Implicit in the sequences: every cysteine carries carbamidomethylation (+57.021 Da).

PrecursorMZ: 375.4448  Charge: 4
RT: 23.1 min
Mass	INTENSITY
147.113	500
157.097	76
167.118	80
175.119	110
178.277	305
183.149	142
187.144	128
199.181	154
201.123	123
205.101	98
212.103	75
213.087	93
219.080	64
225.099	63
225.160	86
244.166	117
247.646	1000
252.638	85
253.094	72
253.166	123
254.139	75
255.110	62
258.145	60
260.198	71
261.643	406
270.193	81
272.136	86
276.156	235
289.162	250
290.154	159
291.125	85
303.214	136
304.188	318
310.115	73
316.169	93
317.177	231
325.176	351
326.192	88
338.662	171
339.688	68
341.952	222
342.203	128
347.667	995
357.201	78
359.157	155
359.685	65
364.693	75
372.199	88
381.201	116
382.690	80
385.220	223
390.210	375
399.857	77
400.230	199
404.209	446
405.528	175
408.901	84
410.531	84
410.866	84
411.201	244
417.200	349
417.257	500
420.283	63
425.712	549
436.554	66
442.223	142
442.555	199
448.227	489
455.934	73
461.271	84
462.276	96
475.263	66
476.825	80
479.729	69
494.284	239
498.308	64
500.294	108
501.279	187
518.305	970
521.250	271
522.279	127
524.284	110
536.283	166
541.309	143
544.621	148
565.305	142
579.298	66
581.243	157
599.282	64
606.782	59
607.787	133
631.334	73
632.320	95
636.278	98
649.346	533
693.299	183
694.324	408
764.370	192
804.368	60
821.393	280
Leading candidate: (carb)-IIRDHGDMTNRK (85%)
Elemental formula: C60H103N23O20S; Mass error: +2.0 ppm; Bonds covered: 10 of 11; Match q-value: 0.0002; Order taken from the database: R3-D4
Explained peaks: 147.113 (y1), 157.097 (b1), 303.214 (y2), 310.115 (int(DHG)), 316.169 (y5-H2O 2+), 325.176 (y5 2+), 339.688 (b5 2+), 359.685 (b6-NH3 2+), 372.199 (int(TNR)), 382.690 (y6 2+), 385.220 (int(IRD)), 400.230 (y3-NH3), 410.531 (y10 3+), 410.866 (y10 3+ isotope), 411.201 (y7 2+), 417.200 (b7-NH3 2+), 417.257 (y3), 425.712 (b7 2+), 448.227 (y11 3+), 479.729 (y8 2+), 500.294 (y4-H2O), 501.279 (y4-NH3), 518.305 (y4), 522.279 (int(IRDH)), 524.284 (b4-NH3), 541.309 (b4), 606.782 (y10-NH3 2+), 631.334 (y5-H2O), 632.320 (y5-NH3), 649.346 (y5), 764.370 (y6), 804.368 (y7-NH3), 821.393 (y7)

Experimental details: The study's record names Homo sapiens and Mus musculus. Sample conditions: genotype: JMJD5 wild type. The proteins were cleaved with trypsin. MS2 spectra: HCD, acquired on Orbitrap Fusion Lumos.